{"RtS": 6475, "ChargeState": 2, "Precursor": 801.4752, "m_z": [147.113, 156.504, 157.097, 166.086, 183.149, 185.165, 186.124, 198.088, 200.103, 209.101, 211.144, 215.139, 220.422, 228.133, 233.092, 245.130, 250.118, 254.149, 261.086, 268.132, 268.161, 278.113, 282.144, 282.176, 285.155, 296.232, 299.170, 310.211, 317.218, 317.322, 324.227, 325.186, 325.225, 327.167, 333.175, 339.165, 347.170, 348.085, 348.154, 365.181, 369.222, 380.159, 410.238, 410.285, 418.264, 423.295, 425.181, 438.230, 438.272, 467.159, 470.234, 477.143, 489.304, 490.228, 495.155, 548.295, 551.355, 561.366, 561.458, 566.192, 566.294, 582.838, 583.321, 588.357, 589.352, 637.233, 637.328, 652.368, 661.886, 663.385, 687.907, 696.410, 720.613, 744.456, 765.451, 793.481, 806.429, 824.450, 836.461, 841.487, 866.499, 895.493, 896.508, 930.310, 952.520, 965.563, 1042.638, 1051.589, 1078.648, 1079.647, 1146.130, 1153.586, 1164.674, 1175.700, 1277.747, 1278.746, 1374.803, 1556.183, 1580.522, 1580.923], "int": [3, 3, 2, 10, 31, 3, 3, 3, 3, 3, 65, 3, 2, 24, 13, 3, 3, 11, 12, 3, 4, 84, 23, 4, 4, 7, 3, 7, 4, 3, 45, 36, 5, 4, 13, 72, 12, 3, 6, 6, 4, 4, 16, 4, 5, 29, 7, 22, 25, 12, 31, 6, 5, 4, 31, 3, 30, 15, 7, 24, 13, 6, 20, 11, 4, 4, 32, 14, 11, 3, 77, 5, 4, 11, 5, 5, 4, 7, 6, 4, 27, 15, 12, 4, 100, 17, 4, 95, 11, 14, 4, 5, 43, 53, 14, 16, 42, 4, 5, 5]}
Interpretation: (carb)-ALPLIVGAQLIHADK
Match confidence: 99%
Chemical formula: C73H124N20O20
Error: +3.6 ppm
Matched intensity: 45%
Bonds covered: 13 of 14
Measured neutral mass: 1600.936 Da
Order taken from the database: A13-D14
Peaks accounted for: y1 147.113, b2 228.133, int LPL 324.227, b3 325.186, y3 333.175, int PLIV 423.295, b4 438.272, y4 470.234, b5 551.355, y5-NH3 566.294, y11(2+) 582.838, y5 583.321, y13(2+) 687.907, y6 696.410, y14(2+) 744.456, y7 824.450, y8 895.493, y9 952.520, y10 1051.589, y11 1164.674, y12 1277.747, y12 13C 1278.746, y13 1374.803

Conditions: The origin of the sample is Homo sapiens. Sample conditions: strain: NB4; material: cells; medium: RPMI-1640; method: label-free nanoLC-MS/MS, Q Exactive, Top10 HCD. Enzyme: trypsin. MS2 fragmentation method: HCD.